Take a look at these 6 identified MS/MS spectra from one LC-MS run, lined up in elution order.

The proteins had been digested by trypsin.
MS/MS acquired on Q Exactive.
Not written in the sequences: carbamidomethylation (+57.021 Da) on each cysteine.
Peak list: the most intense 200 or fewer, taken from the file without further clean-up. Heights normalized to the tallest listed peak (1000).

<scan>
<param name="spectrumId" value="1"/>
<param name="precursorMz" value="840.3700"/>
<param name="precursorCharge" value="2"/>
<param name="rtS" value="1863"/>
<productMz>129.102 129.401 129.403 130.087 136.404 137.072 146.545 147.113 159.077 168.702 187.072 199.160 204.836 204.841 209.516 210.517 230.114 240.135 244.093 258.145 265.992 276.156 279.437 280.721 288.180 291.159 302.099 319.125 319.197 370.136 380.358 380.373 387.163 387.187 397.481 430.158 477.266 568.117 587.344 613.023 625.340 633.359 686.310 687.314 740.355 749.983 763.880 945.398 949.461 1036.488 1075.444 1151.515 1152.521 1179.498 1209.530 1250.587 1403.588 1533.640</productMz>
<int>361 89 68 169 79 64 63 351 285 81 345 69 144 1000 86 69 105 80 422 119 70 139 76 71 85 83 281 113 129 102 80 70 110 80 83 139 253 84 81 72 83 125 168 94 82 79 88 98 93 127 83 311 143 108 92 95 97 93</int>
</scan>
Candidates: {"DADQVDSSNN(+0.98)GVGTATK": "highly likely", "DADQVDSSN(+0.98)NGVGTATK": "less likely"}
Interpreted peaks (first sequence): y1 = 147.113, y3 = 319.197, y5 = 477.266, y7 = 633.359, y10 = 949.461, y11 = 1036.488, y12 = 1151.515, y13 = 1250.587, b2 = 187.072, b3 = 302.099, b4 = 430.158, b16 = 1533.640, y1-H2O = 129.102, y1-NH3 = 130.087, a2 = 159.077, int GTA = 230.114, int VGT-H2O = 240.135, int VGT = 258.145, y12+i = 1152.521

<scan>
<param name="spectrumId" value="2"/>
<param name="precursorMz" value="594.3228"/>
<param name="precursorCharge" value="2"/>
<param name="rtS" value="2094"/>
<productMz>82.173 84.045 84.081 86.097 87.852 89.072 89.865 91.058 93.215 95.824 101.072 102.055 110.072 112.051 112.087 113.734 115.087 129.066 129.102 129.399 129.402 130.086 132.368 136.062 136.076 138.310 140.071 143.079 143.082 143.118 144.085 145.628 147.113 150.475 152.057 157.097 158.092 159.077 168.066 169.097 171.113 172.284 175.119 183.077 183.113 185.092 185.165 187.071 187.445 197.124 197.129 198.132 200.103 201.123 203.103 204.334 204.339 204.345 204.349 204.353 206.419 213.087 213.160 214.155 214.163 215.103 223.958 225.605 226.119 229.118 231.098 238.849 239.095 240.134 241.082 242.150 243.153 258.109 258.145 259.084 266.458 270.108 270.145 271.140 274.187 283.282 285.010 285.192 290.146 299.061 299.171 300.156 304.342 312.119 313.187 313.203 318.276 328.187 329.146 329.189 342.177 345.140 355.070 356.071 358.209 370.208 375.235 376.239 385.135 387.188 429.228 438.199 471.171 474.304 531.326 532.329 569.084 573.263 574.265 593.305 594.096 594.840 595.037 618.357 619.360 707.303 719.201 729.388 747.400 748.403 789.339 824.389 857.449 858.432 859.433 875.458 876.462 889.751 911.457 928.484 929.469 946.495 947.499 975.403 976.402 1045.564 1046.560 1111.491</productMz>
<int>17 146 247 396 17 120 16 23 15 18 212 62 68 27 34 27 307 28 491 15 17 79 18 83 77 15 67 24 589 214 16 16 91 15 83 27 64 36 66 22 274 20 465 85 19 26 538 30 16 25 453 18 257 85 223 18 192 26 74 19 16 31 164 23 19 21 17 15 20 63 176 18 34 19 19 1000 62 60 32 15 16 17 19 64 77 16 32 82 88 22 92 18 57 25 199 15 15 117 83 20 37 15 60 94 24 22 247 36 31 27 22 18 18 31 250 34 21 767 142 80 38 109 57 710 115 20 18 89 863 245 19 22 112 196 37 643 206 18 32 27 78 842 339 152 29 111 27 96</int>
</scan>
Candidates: {"AAVAQESGVTVR": "almost certain"}
Interpreted peaks: y1 = 175.119, y2 = 274.187, y3 = 375.235, y4 = 474.304, y5 = 531.326, y6 = 618.357, y7 = 747.400, y8 = 875.458, y9 = 946.495, y10 = 1045.564, b2 = 143.082, b3 = 242.150, b4 = 313.187, y1-NH3 = 158.092, y3-NH3 = 358.209, y7-H2O = 729.388, y8-H2O = 857.449, y8-NH3 = 858.432, y8-H2O(2+) = 429.228, y9-H2O = 928.484, y9-NH3 = 929.469, a2 = 115.087, a3 = 214.155, a4 = 285.192, int GV-CO = 129.102, int AV-CO = 143.118, int GV = 157.097, int AV = 171.113, int VT-H2O = 183.113, int AQ = 200.103, int VT = 201.123, int GVT-H2O = 240.134, int QE = 258.109, int GVT = 258.145, int VAQ = 299.171, int AQE = 329.146, int QES = 345.140, int AVAQ = 370.208, imm(E-H2O) = 84.045, imm(Q) = 101.072, imm(E) = 102.055, imm(R-NH3) = 112.087, b2+i = 144.085, b3+i = 243.153, y3+i = 376.239, y5+i = 532.329, y6+i = 619.360, y7+i = 748.403, y8-NH3+i = 859.433, y8+i = 876.462, y9+i = 947.499, y10+i = 1046.560

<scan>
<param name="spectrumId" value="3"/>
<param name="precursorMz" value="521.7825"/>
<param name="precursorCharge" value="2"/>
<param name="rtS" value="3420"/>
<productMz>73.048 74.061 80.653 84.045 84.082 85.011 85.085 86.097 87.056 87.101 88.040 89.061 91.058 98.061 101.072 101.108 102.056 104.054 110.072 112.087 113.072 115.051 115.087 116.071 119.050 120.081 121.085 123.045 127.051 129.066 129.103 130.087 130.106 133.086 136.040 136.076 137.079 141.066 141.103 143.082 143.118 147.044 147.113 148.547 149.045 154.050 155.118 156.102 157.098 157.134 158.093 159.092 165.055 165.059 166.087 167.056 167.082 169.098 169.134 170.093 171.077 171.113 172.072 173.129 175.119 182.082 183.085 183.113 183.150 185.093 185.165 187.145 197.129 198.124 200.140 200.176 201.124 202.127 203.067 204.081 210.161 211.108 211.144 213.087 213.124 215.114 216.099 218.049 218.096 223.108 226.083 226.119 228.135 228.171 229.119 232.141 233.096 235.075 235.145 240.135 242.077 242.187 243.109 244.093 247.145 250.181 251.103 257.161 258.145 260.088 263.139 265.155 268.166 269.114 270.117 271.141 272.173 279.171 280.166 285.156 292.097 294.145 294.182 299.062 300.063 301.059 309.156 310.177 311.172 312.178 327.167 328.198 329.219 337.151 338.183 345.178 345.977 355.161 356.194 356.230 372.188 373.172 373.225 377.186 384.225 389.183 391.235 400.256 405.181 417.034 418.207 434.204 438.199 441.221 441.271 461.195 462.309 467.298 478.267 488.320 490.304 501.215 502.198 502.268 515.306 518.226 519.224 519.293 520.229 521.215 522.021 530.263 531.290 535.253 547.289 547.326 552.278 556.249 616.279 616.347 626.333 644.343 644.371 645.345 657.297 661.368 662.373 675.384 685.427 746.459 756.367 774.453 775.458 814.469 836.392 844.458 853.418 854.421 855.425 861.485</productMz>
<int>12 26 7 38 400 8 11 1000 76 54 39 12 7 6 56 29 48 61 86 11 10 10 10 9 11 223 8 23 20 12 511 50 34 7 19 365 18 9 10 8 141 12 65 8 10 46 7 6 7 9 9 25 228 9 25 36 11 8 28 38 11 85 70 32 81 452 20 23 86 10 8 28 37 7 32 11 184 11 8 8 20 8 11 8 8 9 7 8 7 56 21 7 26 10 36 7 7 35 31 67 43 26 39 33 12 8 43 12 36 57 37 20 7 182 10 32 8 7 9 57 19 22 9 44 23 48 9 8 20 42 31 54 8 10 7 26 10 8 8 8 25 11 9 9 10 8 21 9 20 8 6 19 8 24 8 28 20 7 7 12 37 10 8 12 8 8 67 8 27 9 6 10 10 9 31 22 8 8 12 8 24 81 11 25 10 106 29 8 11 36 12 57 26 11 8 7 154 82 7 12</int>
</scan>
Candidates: {"KVYVGNLSY": "almost certain"}
Interpreted peaks: y1 = 182.082, y2 = 269.114, b2 = 228.171, b3 = 391.235, b4 = 490.304, b5 = 547.326, b6 = 661.368, b7 = 774.453, b8 = 861.485, y2-H2O = 251.103, y5-H2O = 535.253, b2-H2O = 210.161, b2-NH3 = 211.144, b3-H2O = 373.225, b6-NH3 = 644.343, b8-NH3 = 844.458, a1 = 101.108, a2 = 200.176, a4 = 462.309, a7 = 746.459, int VGN = 271.141, int GNL = 285.156, int GNLS = 372.188, int VGNL = 384.225, int YVGN = 434.204, imm(K-NH3) = 84.082, imm(L/I) = 86.097, imm(N) = 87.056, imm(Y) = 136.076, imm(K-NH3)+i = 85.085, imm(L/I)+i = 87.101, imm(Y)+i = 137.079, y1+i = 183.085, y2+i = 270.117, b6-NH3+i = 645.345, b6+i = 662.373, b7+i = 775.458

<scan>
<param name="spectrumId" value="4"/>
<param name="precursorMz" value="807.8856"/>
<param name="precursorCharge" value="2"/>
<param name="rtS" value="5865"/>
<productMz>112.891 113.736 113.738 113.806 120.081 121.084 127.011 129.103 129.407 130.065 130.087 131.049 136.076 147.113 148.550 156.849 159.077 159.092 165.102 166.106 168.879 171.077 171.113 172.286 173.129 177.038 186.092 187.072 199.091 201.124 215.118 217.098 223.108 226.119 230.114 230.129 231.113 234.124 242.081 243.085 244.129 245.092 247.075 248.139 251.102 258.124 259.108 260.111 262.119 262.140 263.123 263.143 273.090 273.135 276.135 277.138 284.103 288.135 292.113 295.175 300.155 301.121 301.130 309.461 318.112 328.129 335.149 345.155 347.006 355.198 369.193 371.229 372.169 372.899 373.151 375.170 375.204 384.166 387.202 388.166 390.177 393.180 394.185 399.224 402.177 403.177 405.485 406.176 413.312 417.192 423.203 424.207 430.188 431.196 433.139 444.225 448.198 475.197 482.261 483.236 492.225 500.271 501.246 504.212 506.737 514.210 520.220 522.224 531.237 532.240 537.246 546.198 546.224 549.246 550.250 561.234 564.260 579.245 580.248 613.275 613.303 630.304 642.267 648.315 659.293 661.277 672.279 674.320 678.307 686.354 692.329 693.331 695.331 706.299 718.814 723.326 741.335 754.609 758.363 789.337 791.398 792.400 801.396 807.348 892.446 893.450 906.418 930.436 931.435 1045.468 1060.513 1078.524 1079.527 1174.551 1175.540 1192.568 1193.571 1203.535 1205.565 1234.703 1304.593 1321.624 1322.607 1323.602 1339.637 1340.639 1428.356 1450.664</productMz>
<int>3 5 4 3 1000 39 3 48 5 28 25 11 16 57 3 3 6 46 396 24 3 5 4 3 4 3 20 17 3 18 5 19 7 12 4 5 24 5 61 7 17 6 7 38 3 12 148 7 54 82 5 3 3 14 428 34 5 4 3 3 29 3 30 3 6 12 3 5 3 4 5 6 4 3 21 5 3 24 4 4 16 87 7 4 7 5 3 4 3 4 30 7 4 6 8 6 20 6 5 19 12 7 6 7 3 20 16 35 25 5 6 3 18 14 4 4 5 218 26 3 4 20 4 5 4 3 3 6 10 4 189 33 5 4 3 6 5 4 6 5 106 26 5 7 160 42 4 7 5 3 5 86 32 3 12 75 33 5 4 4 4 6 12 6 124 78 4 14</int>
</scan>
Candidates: {"FQFNWTVLGQ(+0.98)MDK": "almost certain"}
Interpreted peaks: y1 = 147.113, y2 = 262.140, y3 = 393.180, y4 = 522.224, y5 = 579.245, y6 = 692.329, y7 = 791.398, y8 = 892.446, y9 = 1078.524, y10 = 1192.568, y11 = 1339.637, b2 = 276.135, b3 = 423.203, b4 = 537.246, b5 = 723.326, y1-H2O = 129.103, y1-NH3 = 130.087, y2-H2O = 244.129, y3-H2O = 375.170, y4-H2O = 504.212, y5-H2O = 561.234, y6-H2O = 674.320, y9-H2O = 1060.513, y10-H2O = 1174.551, y10-NH3 = 1175.540, y11-H2O = 1321.624, y11-NH3 = 1322.607, b2-H2O = 258.124, b2-NH3 = 259.108, b3-NH3 = 406.176, b4-NH3 = 520.220, b5-NH3 = 706.299, b7-NH3 = 906.418, b10-NH3 = 1205.565, a2 = 248.139, a5 = 695.331, int GQ(+0.98)-CO = 159.077, int LG = 171.113, int TV-CO = 173.129, int GQ(+0.98) = 187.072, int TV = 201.124, int FN-CO = 234.124, int MD = 247.075, int FN = 262.119, int NW-CO = 273.135, int WT = 288.135, int LGQ(+0.98) = 300.155, int NW = 301.130, int GQ(+0.98)M = 318.112, int WTV-H2O = 369.193, int TVLG = 371.229, int NWT-H2O = 384.166, int WTV = 387.202, int QFN = 390.177, int VLGQ(+0.98) = 399.224, int NWT = 402.177, int LGQ(+0.98)M = 431.196, int GQ(+0.98)MD = 433.139, int FNW = 448.198, int NWTV = 501.246, int FNWT = 549.246, imm(F) = 120.081, imm(W) = 159.092, imm(F)+i = 121.084, b2-NH3+i = 260.111, int FN+i = 263.123, y2+i = 263.143, b2+i = 277.138, y3+i = 394.185, b3+i = 424.207, int FNWT+i = 550.250, y5+i = 580.248, y6+i = 693.331, y7+i = 792.400, y8+i = 893.450, y9+i = 1079.527, y10+i = 1193.571, y11-NH3+i = 1323.602, y11+i = 1340.639

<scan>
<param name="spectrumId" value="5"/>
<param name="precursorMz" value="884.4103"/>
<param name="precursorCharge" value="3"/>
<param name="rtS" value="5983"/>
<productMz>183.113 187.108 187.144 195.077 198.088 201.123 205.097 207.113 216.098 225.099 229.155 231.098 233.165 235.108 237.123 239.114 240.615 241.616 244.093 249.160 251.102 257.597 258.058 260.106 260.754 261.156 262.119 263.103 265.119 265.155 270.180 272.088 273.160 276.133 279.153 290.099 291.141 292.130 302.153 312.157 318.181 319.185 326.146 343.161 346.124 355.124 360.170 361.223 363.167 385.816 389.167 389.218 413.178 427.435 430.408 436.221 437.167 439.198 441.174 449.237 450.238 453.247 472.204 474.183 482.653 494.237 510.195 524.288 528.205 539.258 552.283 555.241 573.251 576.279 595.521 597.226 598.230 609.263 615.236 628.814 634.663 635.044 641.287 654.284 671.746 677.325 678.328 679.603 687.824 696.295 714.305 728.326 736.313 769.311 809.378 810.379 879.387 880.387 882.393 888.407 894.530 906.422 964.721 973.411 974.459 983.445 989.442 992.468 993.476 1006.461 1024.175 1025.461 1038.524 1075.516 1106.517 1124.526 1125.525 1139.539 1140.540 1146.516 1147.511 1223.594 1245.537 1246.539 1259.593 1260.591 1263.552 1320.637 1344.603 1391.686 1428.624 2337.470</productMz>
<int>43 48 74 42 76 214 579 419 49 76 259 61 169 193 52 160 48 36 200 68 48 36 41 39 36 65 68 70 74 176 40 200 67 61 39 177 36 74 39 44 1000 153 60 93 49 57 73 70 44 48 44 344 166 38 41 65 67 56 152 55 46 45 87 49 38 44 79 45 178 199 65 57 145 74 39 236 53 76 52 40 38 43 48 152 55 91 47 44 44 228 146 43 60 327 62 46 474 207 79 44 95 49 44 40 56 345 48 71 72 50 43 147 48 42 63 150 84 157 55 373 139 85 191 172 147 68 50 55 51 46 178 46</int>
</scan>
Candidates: {"GFLAYTEDQVVSSDFISDTHSSVF": "almost certain"}
Interpreted peaks: y2 = 265.155, y5 = 576.279, y6 = 677.325, y8 = 879.387, y9 = 992.468, y10 = 1139.539, y13 = 1428.624, b2 = 205.097, b3 = 318.181, b4 = 389.218, b5 = 552.283, b9 = 1025.461, b10 = 1124.526, b11 = 1223.594, y9-H2O = 974.459, b10-H2O = 1106.517, a4 = 361.223, a5 = 524.288, int SSD-H2O = 272.088, int SSD = 290.099, int THS = 326.146, int DQV = 343.161, int TED = 346.124, int VSSD = 389.167, int THSS = 413.178, int SSDF = 437.167, int SDTH = 441.174, int LAYT = 449.237, int EDQV = 472.204, int TEDQ = 474.183, b3+i = 319.185, y6+i = 678.328, y8+i = 880.387, y9+i = 993.476, b10+i = 1125.525, y10+i = 1140.540

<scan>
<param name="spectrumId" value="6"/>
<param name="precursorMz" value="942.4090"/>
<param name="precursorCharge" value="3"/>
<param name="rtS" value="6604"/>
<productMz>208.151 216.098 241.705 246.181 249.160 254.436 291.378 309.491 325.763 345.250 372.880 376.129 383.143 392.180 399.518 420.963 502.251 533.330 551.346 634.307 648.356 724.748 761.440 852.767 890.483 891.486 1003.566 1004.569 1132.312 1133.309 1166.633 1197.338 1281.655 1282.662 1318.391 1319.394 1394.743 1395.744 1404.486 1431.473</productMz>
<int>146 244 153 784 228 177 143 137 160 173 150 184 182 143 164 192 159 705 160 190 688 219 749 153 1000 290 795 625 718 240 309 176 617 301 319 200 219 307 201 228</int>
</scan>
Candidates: {"SGACCSPDCDWLLDYLEIDSTVVK with a sodium ion in place of a proton (+21.982 Da); the site is not settled": "highly likely"}
Interpreted peaks: y2 = 246.181, y3 = 345.250, y5 = 533.330, y6 = 648.356, y7 = 761.440, y8 = 890.483, y9 = 1003.566, y10 = 1166.633, y11 = 1281.655, y12 = 1394.743, b3 = 216.098, b4 = 376.129, b10 = 1132.312, b11 = 1318.391, b12 = 1431.473, int LDY = 392.180, y8+i = 891.486, y9+i = 1004.569, b10+i = 1133.309, y11+i = 1282.662, b11+i = 1319.394, y12+i = 1395.744